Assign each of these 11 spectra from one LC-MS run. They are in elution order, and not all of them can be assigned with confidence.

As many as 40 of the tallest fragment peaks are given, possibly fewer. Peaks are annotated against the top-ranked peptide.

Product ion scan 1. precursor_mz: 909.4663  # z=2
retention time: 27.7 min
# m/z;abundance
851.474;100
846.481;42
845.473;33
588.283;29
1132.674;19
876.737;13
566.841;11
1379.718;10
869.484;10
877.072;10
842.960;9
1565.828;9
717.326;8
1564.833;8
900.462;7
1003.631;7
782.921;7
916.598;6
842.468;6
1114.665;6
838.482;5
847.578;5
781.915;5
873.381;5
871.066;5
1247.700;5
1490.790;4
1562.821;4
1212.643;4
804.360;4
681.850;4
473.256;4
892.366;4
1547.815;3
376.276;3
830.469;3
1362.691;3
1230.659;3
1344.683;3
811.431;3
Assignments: 376.276 -> y1 +K(tmt); 847.578 -> y3 +NK(tmt); 1230.659 -> y6 +ESS(ph); 473.256 -> b2 +(tmt)-NE; 588.283 -> b3 +D; 717.326 -> b4 +E; 804.360 -> b5 +S; 916.598 -> y4-H3PO4; 1003.631 -> y5-H3PO4; 1132.674 -> y6-H3PO4; 1212.643 -> y6-H2O; 566.841 -> y6-H3PO4²⁺; 1247.700 -> y7-H3PO4; 873.381 -> b6-H3PO4; 1344.683 -> b8-H3PO4; 900.462 -> precursor-H2O²⁺
Suggested sequence: (tmt)-NEDESS(ph)NK(tmt)K(tmt)
Confidence in the match: confident, 99%
Monoisotopic mass: 1816.9177 Da
Error: +0.2 ppm
Matched intensity: 29%
From protein: Translation initiation factor SUI1, putative (PF3D7_0813600, Q8IAX2)
Protein positions: 81-89

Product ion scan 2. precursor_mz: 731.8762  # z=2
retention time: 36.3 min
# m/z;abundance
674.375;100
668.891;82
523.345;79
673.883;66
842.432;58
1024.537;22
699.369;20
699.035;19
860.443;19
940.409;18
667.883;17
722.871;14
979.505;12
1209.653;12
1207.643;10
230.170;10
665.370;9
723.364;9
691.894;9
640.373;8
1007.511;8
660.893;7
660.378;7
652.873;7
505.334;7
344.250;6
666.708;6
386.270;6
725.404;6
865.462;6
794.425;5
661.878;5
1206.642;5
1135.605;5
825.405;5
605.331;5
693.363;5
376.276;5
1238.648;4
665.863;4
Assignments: 376.276 -> y1 +K(tmt); 523.345 -> y2 +F; 725.404 -> y4 +SD; 386.270 -> b1 +(tmt)-R; 940.409 -> b6; 505.334 -> y2-H2O; 794.425 -> y5-H3PO4; 865.462 -> y6-H3PO4; 979.505 -> y7-H3PO4; 640.373 -> b4-H3PO4; 842.432 -> b6-H3PO4; 722.871 -> precursor-H2O²⁺; 723.364 -> precursor-NH3²⁺; 230.170 -> whole tag
Suggested sequence: (tmt)-RNAS(ph)SDFK(tmt)
Confidence in the match: probable, 95%
Monoisotopic mass: 1461.7383 Da
Error: -0.3 ppm
Matched intensity: 34%
From protein: Serine/arginine-rich splicing factor 4 (PF3D7_1022400, Q8IJI0)
Protein positions: 365-372

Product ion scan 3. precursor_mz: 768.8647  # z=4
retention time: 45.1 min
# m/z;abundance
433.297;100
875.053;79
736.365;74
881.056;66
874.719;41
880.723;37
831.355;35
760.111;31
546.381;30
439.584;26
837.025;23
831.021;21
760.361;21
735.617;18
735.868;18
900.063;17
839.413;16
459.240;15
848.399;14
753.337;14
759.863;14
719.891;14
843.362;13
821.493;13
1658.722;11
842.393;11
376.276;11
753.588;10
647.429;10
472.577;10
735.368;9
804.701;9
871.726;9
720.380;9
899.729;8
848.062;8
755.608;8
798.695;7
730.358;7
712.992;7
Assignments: 376.276 -> y1 +K(tmt); 433.297 -> y2 +G; 546.381 -> y3 +L; 647.429 -> y4 +T; 821.493 -> y6 +SS; 842.393 -> y13²⁺; 880.723 -> b21³⁺; 899.729 -> b22³⁺ +G; 881.056 -> b21³⁺ isotope; 900.063 -> b22³⁺ isotope
Suggested sequence: (ac)-M(ox)QGNRENSK(tmt)GSHNEES(ph)VSSTLGK(tmt)
Confidence in the match: possible, 40%
Next best: (ac)-M(ox)QGNRENSK(tmt)GS(ph)HNEESVSSTLGK(tmt) (unlikely, 35%); (ac)-M(ox)QGNRENS(ph)K(tmt)GSHNEESVSSTLGK(tmt) (unlikely, 15%); anything else (unlikely, 10%)
The site of the modification is ambiguous.
From protein: nicotinate phosphoribosyltransferase (PF3D7_0629100, C6KTC6)
Protein positions: 1-23

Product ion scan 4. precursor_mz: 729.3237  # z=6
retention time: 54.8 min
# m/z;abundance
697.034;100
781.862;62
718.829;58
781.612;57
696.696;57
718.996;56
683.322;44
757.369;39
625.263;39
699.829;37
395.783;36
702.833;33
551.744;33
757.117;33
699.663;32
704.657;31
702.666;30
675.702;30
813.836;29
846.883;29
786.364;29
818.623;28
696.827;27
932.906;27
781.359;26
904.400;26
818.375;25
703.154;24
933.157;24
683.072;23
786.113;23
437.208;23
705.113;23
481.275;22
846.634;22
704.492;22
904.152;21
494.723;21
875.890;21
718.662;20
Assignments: 395.783 -> y3²⁺ +GK(tmt)K(tmt); 481.275 -> b2 +(tmt)-HN; 437.208 -> b5²⁺ +YND; 494.723 -> b6²⁺ +D; 551.744 -> b7²⁺ +N; 625.263 -> b8²⁺ +M(ox); 718.662 -> precursor-CH4SO⁶⁺; 718.829 -> precursor-CH4SO⁶⁺ isotope; 718.996 -> precursor-CH4SO⁶⁺ 2nd isotope
Suggested sequence: (tmt)-HNYNDDNM(ox)FNDQHNSIHTDM(ox)EHDNS(ph)VDGK(tmt)K(tmt)
Confidence in the match: unlikely, 25%
Next best: (tmt)-HNYNDDNM(ox)FNDQHNS(ph)IHTDM(ox)EHDNSVDGK(tmt)K(tmt) (unlikely, 25%); (tmt)-HNYNDDNM(ox)FNDQHNSIHT(ph)DM(ox)EHDNSVDGK(tmt)K(tmt) (unlikely, 10%); anything else (possible, 40%)
The site of the modification is ambiguous.

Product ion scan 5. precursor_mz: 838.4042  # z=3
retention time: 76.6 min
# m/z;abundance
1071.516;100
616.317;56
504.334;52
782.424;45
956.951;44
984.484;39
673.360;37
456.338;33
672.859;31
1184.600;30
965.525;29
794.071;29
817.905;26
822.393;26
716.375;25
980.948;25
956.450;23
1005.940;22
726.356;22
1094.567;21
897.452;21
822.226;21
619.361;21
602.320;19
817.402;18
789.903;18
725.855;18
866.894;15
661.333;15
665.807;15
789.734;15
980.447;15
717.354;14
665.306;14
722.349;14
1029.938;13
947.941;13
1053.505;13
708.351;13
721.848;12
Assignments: 504.334 -> y2 +QK(tmt); 619.361 -> y3 +D; 782.424 -> y4 +Y; 897.452 -> y5 +D; 984.484 -> y6 +S; 1071.516 -> y7 +S; 1184.600 -> y8 +L; 661.333 -> y9²⁺ +H; 725.855 -> y10²⁺ +E; 456.338 -> b2 +(tmt)-II; 665.306 -> b9²⁺; 721.848 -> b10²⁺ +L; 1053.505 -> y7-H2O; 980.447 -> y15-H3PO4²⁺; 965.525 -> b7-H3PO4; 1094.567 -> b8-H3PO4; 616.317 -> b9-H3PO4²⁺; 672.859 -> b10-H3PO4²⁺; 716.375 -> b11-H3PO4²⁺; 817.402 -> b13-H3PO4²⁺; 956.450 -> b15-H3PO4²⁺; 665.807 -> b9²⁺ isotope; 673.360 -> b10-H3PO4²⁺ isotope; 722.349 -> b10²⁺ isotope; 726.356 -> y10²⁺ isotope; 817.905 -> b13-H3PO4²⁺ isotope; 956.951 -> b15-H3PO4²⁺ isotope; 980.948 -> y15-H3PO4²⁺ isotope
Suggested sequence: (tmt)-IIPNNS(ph)DEHLSSDYDQK(tmt)
Confidence in the match: confident, 99%
Monoisotopic mass: 2512.1889 Da
Error: +0.8 ppm
Matched intensity: 79%
From protein: Basal complex protein BCP1 (PF3D7_1436200, Q8ILA2)
Protein positions: 788-804

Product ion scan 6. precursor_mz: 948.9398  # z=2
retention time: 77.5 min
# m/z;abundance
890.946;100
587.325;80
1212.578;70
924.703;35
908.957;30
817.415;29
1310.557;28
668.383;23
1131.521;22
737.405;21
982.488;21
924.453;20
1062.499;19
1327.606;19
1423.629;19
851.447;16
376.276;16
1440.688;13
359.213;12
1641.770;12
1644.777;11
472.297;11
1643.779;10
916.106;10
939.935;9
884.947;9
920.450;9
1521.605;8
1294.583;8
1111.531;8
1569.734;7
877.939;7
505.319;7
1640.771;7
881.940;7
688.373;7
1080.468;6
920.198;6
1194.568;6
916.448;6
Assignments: 376.276 -> y1 +K(tmt); 505.319 -> y2 +E; 668.383 -> y3 +Y; 1080.468 -> y6 +MNS(ph); 1310.557 -> y8 +TE; 359.213 -> b1 +(tmt)-E; 472.297 -> b2 +I; 587.325 -> b3 +D; 688.373 -> b4 +T; 817.415 -> b5 +E; 1062.499 -> b7 +MN; 1521.605 -> b10 +S(ph)YE; 737.405 -> y4-H3PO4; 851.447 -> y5-H3PO4; 982.488 -> y6-H3PO4; 1111.531 -> y7-H3PO4; 1212.578 -> y8-H3PO4; 1327.606 -> y9-H3PO4; 1440.688 -> y10-H3PO4; 1131.521 -> b8-H3PO4; 1294.583 -> b9-H3PO4; 1423.629 -> b10-H3PO4; 939.935 -> precursor-H2O²⁺
Suggested sequence: (tmt)-EIDTEMNS(ph)YEK(tmt)
Confidence in the match: confident, 99%
Monoisotopic mass: 1895.8630 Da
Error: +1.1 ppm
Matched intensity: 62%
From protein: Drug/metabolite transporter DMT1, putative (PF3D7_0715800, Q8IBU2)
Protein positions: 99-109

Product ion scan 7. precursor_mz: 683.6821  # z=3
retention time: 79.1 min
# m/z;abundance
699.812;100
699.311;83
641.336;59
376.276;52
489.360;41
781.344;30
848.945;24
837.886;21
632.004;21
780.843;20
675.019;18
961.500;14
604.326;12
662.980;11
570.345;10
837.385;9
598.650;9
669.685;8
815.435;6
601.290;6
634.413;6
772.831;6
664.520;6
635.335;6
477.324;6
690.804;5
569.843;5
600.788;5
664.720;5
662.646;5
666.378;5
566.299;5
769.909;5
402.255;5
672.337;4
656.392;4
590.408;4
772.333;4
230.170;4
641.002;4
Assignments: 376.276 -> y1 +K(tmt); 489.360 -> y2 +L; 402.255 -> b2 +(tmt)-TA; 634.413 -> y3-H2O; 570.345 -> b4-H2O; 230.170 -> whole tag
Suggested sequence: (tmt)-TASVNGS(ph)EENVYLK(tmt)
Confidence in the match: unlikely, 30%
Next best: (tmt)-TAS(ph)VNGSEENVYLK(tmt) (unlikely, 30%); anything else (possible, 40%)
The site of the modification is ambiguous.

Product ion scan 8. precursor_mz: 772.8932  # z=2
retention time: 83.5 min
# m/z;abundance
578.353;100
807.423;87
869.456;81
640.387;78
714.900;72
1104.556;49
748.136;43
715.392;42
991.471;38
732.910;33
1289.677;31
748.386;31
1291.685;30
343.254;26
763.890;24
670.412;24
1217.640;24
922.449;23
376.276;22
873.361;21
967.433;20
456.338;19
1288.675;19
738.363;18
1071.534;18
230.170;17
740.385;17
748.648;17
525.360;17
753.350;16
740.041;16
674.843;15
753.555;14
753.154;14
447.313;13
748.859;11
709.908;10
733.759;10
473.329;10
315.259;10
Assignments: 376.276 -> y1 +K(tmt); 447.313 -> y2 +A; 578.353 -> y3 +M; 807.423 -> y5 +ND; 922.449 -> y6 +D; 343.254 -> b1 +(tmt)-L; 456.338 -> b2 +I; 738.363 -> b4 +S(ph)D; 967.433 -> b6 +ND; 991.471 -> y7-H3PO4; 1104.556 -> y8-H3PO4; 525.360 -> b3-H3PO4; 640.387 -> b4-H3PO4; 869.456 -> b6-H3PO4; 1071.534 -> b8-H3PO4; 315.259 -> a1; 763.890 -> precursor-H2O²⁺; 230.170 -> whole tag
Suggested sequence: (tmt)-LIS(ph)DNDMAK(tmt)
Confidence in the match: confident, 99%
Monoisotopic mass: 1543.7723 Da
Error: -0.3 ppm
Matched intensity: 56%
From protein: Uncharacterized protein (PF3D7_0416900, C0H4A9)
Protein positions: 1600-1608

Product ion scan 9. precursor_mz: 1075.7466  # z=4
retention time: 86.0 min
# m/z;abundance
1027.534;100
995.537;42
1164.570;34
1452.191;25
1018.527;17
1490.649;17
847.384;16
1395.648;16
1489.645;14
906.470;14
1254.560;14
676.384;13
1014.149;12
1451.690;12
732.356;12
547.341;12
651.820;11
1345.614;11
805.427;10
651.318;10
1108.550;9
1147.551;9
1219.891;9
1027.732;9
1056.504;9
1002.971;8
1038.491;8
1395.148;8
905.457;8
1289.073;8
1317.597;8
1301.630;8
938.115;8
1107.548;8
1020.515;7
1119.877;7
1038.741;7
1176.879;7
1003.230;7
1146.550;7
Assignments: 547.341 -> y3 +GNK(tmt); 676.384 -> y4 +E; 805.427 -> y5 +E; 906.470 -> y6 +T; 1020.515 -> y7 +N; 1107.548 -> y8 +S; 1164.570 -> y9 +G; 1301.630 -> y10 +H; 651.318 -> y10²⁺; 732.356 -> b4; 847.384 -> b5 +D; 1317.597 -> b9; 1489.645 -> b11 +GD; 1146.550 -> y9-H2O; 1147.551 -> y9-NH3; 1002.971 -> y16-H2O²⁺; 651.820 -> y10²⁺ isotope; 1108.550 -> y8 isotope; 1490.649 -> b11 isotope
Suggested sequence: (tmt)-INC(cam)DDNNLEGDSFNVANRNDS(ph)IVLHGSNTEEGNK(tmt)
Confidence in the match: possible, 55%
Next best: (tmt)-INC(cam)DDNNLEGDS(ph)FNVANRNDSIVLHGSNTEEGNK(tmt) (unlikely, 30%)
The site of the modification is ambiguous.
From protein: Uncharacterized protein (PF3D7_0609700, C6KSU4)
Protein positions: 1687-1720

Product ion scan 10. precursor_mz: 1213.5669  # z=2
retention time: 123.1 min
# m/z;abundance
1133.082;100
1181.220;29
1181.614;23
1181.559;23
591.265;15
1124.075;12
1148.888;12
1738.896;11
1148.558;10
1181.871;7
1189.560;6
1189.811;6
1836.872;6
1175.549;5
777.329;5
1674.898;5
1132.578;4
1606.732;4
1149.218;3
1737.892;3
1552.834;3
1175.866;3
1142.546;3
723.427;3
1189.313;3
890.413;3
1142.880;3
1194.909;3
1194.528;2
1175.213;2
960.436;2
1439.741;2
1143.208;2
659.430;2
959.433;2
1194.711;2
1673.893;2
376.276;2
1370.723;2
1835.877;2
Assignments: 376.276 -> y1 +K(tmt); 723.427 -> y4 +SIM(ox); 1835.877 -> y13; 591.265 -> b3 +(tmt)-DMD; 777.329 -> b5 +GE; 890.413 -> b6 +I; 659.430 -> y4-CH4SO; 1737.892 -> y13-H3PO4; 959.433 -> b7-H3PO4; 960.436 -> b7-H3PO4 isotope
Suggested sequence: (tmt)-DMDGEIS(ph)QEEFLSIM(ox)K(tmt)
Confidence in the match: probable, 85%
Next best: anything else (unlikely, 15%)
Monoisotopic mass: 2425.1200 Da
Error: -0.3 ppm
Matched intensity: 11%

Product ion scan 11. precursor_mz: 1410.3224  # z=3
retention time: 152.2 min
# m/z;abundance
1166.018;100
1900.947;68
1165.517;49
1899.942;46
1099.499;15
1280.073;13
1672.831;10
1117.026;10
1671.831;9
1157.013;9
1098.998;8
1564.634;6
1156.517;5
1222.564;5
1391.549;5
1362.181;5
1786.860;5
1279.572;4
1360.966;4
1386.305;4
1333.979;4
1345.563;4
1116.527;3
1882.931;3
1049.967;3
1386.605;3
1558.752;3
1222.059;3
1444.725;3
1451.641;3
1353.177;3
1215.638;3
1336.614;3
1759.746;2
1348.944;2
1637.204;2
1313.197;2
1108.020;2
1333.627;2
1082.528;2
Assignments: 1082.528 -> y7; 1564.634 -> y11; 1165.517 -> y18²⁺; 1222.059 -> y19²⁺ +L; 1279.572 -> y20²⁺ +D; 1215.638 -> b9; 1558.752 -> b12 +NND; 1671.831 -> b13 +I; 1786.860 -> b14 +D; 1899.942 -> b15 +L; 1116.527 -> y18-H3PO4²⁺; 1156.517 -> y18-H2O²⁺; 1157.013 -> y18-NH3²⁺; 1882.931 -> b15-NH3; 1166.018 -> y18²⁺ isotope; 1222.564 -> y19²⁺ isotope; 1280.073 -> y20²⁺ isotope; 1672.831 -> b13 isotope; 1900.947 -> b15 isotope
Suggested sequence: (tmt)-LGLSIDEEENNDIDLPPLEETVDAT(ph)DSK(tmt)M(ox)EEVD
Confidence in the match: unlikely, 35%
Next best: (tmt)-LGLSIDEEENNDIDLPPLEETVDATDS(ph)K(tmt)M(ox)EEVD (unlikely, 15%); (tmt)-LGLSIDEEENNDIDLPPLEET(ph)VDATDSK(tmt)M(ox)EEVD (unlikely, 10%); anything else (possible, 40%)
The site of the modification is ambiguous.

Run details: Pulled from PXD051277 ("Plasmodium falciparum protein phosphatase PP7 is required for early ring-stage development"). The sample comes from Plasmodium falciparum 3D7. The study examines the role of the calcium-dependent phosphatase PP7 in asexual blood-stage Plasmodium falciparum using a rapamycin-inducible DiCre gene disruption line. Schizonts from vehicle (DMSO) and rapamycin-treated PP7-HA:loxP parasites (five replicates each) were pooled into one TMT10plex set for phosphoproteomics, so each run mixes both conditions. Saponin-lysed schizont pellets, urea lysis, LysC/trypsin digestion, TMT10plex labelling and pooling, SMOAC (TiO2 then Fe-NTA) phosphopeptide enrichment, basic reversed-phase fractionation; Orbitrap Eclipse with HCD MS2 or SPS-MS3 acquisition. Conditions of this sample: strain: 3D7 DiCre PP7-HA:loxP; material: schizonts (saponin-lysed parasite pellet); medium: RPMI 1640 with Albumax II in human erythrocytes; extract: SMOAC phosphopeptide enrichment, basic reversed-phase fractionation; tmt channels: vehicle (DMSO) vs rapamycin-induced PP7 disruption, 5 each; fraction: fraction 4. The proteins had been digested by trypsin. Setup: Orbitrap Eclipse, CID.